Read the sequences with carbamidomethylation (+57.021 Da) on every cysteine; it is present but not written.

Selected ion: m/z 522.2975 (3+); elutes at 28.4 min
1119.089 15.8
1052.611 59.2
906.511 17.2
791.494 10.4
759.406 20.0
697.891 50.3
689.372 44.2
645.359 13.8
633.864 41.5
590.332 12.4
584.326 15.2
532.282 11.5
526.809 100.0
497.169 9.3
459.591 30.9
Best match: AVQVDPERPVLVDK 90%
Elemental formula: C69H117N19O22
Calculated monoisotopic mass: 1563.8621 Da
Mass error: +5.5 ppm
Intensity explained: 69%
Backbone bonds with an ion: 4 of 13
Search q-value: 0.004
Order not fixed by the main ion series: A1-V2, P6-K14
Explained peaks: y9++ (526.809); y10++ (584.326); y11++ (633.864); y12-NH3++ (689.372); y12++ (697.891); y9 (1052.611)

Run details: Taxonomy: Arabidopsis thaliana. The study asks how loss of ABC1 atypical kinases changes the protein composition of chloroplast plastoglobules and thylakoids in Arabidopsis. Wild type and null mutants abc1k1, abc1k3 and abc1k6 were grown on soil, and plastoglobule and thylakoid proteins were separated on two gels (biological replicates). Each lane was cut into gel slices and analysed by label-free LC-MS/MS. Recorded for this sample: strain: Col-0; time: 2.5 weeks growth; medium: soil, 16 hour photoperiod. Proteins were proteolysed with trypsin. Data acquired on Q Exactive.